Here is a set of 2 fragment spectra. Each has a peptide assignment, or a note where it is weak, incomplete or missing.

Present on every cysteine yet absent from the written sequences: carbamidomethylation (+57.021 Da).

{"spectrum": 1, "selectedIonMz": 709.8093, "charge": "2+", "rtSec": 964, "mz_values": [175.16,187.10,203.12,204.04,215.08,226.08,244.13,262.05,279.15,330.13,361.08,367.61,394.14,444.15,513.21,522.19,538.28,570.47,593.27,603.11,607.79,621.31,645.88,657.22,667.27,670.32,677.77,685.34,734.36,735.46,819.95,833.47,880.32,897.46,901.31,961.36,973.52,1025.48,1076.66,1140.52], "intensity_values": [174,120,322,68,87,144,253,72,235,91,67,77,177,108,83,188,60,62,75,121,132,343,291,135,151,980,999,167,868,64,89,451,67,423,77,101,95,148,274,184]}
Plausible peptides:
  M(+15.99)MDKYPEM(+15.99)VSR	toss-up, 50%
  MM(+15.99)DKYPEM(+15.99)VSR	toss-up, 45%
Species: Homo sapiens
Marked peaks (best match): y1 = 175.16, y3 = 361.08, y6 = 734.36, y6 2+ = 367.61, y7 = 897.46, y8 = 1025.48, y8 2+ = 513.21, y9 = 1140.52, b2 = 279.15, b3 = 394.14, b4 = 522.19, b5 = 685.34, y2-H2O = 244.13, y7-NH3 = 880.32, b5-H2O = 667.27, y6 iso1 = 735.46

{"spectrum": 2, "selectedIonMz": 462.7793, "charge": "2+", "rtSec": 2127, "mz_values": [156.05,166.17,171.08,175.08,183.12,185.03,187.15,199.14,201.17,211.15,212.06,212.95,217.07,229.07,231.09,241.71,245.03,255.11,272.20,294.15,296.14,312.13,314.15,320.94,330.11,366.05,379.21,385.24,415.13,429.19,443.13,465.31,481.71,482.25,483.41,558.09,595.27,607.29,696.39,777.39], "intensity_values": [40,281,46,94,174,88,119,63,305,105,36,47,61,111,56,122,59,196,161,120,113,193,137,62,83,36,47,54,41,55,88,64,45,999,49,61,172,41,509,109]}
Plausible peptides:
  EVTLPLPR	very likely, 90%
  SPSLPPKAK	long shot, 5%
Formula: C42H73N11O12
Theoretical neutral mass: 923.5440 Da
Precursor error: +0.0 ppm
Matched intensity: 66%
Bonds covered: 6 of 7
Marked peaks (best match): y1 = 175.08, y2 = 272.20, y3 = 385.24, y4 = 482.25, y4 2+ = 241.71, y5 = 595.27, y6 = 696.39, b2 = 229.07, b3 = 330.11, b4 = 443.13, y2-NH3 = 255.11, y4-NH3 = 465.31, y7-H2O = 777.39, b2-H2O = 211.15, b3-H2O = 312.13, a2 = 201.17, a4 = 415.13, y4 iso1 = 483.41

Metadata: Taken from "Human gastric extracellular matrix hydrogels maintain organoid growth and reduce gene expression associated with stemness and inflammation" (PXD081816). Sample species: Homo sapiens. Digested with trypsin. Measured on Orbitrap Eclipse. Low-resolution MS/MS; allow 0.5 m/z on fragment masses.